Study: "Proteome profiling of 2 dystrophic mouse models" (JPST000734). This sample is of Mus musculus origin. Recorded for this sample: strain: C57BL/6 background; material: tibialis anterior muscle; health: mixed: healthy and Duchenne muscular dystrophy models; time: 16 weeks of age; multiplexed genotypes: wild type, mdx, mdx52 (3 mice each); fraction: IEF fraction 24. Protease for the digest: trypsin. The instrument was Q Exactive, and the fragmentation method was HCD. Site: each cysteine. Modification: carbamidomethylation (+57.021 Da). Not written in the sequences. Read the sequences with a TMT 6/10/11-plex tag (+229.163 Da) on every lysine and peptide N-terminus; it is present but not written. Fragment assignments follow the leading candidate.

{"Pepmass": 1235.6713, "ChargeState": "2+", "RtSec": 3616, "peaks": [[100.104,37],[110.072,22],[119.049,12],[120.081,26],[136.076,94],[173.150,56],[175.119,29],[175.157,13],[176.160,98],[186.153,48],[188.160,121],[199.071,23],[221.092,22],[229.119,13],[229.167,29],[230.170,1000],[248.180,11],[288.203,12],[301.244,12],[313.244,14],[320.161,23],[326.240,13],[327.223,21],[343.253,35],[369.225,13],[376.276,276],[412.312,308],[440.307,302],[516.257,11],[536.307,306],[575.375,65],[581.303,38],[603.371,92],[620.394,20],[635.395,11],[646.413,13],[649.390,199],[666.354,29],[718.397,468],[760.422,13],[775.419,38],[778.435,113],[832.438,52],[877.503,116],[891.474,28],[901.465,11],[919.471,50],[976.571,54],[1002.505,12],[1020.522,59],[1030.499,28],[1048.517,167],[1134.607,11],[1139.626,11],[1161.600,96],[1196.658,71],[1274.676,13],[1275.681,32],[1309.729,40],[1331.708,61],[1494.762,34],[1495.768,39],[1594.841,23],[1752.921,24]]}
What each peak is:
136.076  Imm-Y
221.092  int GY
229.119  int VE
230.170  tag ion
320.161  int GYV
327.223  b_1
376.276  y_1
412.312  a_2
440.307  b_2
536.307  y_2
575.375  a_3
603.371  b_3
649.390  y_3
718.397  b_4
760.422  y_4-H2O
775.419  b_5
778.435  y_4
832.438  b_6
877.503  y_5
891.474  a_7
901.465  b_7-H2O
919.471  b_7
976.571  y_6
1020.522  a_8
1030.499  b_8-H2O
1048.517  b_8
1139.626  y_7
1161.600  b_9
1196.658  y_8
1274.676  b_10
1309.729  y_9
1331.708  b_11
1494.762  b_12
1495.768  b_12 13C
Candidate peptides:
- PIYDGGSEILGYVVEICK (confidence 99%)
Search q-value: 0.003
Protein match: Titin (Ttn, A2ASS6)
Taxon: Mus musculus
Observed mass: 2469.328 Da
Order taken from the database: none